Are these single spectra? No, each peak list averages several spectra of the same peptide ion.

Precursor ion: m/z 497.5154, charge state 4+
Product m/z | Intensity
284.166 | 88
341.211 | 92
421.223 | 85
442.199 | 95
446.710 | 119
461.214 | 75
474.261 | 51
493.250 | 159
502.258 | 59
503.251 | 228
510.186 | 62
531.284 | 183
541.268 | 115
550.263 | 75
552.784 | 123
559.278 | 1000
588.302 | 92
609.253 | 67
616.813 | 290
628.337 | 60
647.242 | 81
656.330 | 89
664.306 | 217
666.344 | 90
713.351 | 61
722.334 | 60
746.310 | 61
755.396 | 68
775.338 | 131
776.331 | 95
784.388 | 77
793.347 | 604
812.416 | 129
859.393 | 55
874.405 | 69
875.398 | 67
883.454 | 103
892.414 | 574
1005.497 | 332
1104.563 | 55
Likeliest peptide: VPASFGPVGAVLVENEHHK [confident, 99%]
Modifications: none | Formula: C90H139N25O26 | Calculated mass: 1986.0323 Da | Intensity explained: 90% | Backbone bonds with an ion: 13 of 18
Matched peaks:
| m/z | ion |
|---|---|
| 284.17 | y2 |
| 341.21 | int(GAVL) |
| 421.22 | y3 |
| 446.71 | y7^2 |
| 474.26 | a5 |
| 493.25 | parent-NH3^4 |
| 502.26 | b5 |
| 503.25 | y8^2 |
| 510.19 | int(ENEH) |
| 531.28 | a6 |
| 541.27 | b6-H2O |
| 550.26 | y4 |
| 552.78 | y9^2 |
| 559.28 | b6 |
| 588.30 | y10^2 |
| 616.81 | y11^2 |
| 628.34 | a7 |
| 656.33 | b7 |
| 664.31 | y5 |
| 666.34 | y12^2 |
| 755.40 | b8 |
| 775.34 | y6-H2O |
| 776.33 | y6-H2O M+1 |
| 793.35 | y6 |
| 812.42 | b9 |
| 874.41 | y7-H2O |
| 875.40 | y7-H2O M+1 |
| 883.45 | b10 |
| 892.41 | y7 |
| 1005.50 | y8 |
| 1104.56 | y9 |

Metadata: In terms of species, the sample is from Zea mays. Frag. method: CID.